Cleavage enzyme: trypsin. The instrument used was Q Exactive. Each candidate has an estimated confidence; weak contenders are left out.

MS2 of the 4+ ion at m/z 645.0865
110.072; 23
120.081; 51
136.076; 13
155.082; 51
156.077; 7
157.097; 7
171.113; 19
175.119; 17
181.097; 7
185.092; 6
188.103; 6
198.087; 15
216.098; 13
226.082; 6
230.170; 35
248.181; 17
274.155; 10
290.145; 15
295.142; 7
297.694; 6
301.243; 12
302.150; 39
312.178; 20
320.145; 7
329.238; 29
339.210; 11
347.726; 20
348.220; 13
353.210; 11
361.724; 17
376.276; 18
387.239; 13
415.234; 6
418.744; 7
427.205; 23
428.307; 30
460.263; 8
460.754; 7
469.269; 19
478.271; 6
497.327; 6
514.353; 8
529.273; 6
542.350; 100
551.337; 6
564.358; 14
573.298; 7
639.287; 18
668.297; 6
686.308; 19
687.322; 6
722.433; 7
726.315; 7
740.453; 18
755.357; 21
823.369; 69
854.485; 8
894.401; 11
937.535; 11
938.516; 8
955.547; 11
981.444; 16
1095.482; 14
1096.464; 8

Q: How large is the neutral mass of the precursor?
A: Multiplying (m/z − 1.00728) by 4 gives a neutral mass of 2576.317 Da.

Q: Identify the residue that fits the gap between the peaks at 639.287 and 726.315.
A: The spacing of 87.028 matches serine (S), whose residue mass is 87.032.

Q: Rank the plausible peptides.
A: [TMT6plex]-VVNPTNTIPGFLNSAPSPDDRH, 0.99

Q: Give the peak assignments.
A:
mz,ion
156.077,y1
312.178,y2
427.205,y3
639.287,y5
320.145,y5^2
726.315,y6
823.369,y7
894.401,y8
981.444,y9
1095.482,y10
755.357,y14^2
329.238,b1
428.307,b2
542.350,b3
740.453,b5
854.485,b6
955.547,b7
722.433,b5-18
937.535,b7-18
938.516,b7-17
301.243,a1
514.353,a3
155.082,internal PG
157.097,internal PS-28
185.092,internal PS
188.103,internal TN-28
198.087,internal TN-18
216.098,internal TN
302.150,internal PGF
415.234,internal IPGF
529.273,internal PGFLN
668.297,internal PSPDDR
110.072,immonium H
120.081,immonium F
230.170,cleaved tag

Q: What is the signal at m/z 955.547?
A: You are looking at b7 at m/z 955.547, which corresponds to the first 7 residues (VVNPTNT), charge 1+.

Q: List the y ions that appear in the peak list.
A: y1, y2, y3, y5, y6, y7, y8, y9, y10 and y14.

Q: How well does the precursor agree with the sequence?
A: theoretical_mz=645.0869; error=-0.7 ppm.

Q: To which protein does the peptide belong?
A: Serpin domain-containing protein (SERPINA4, A0ABI7Y024), residues 479 to 500.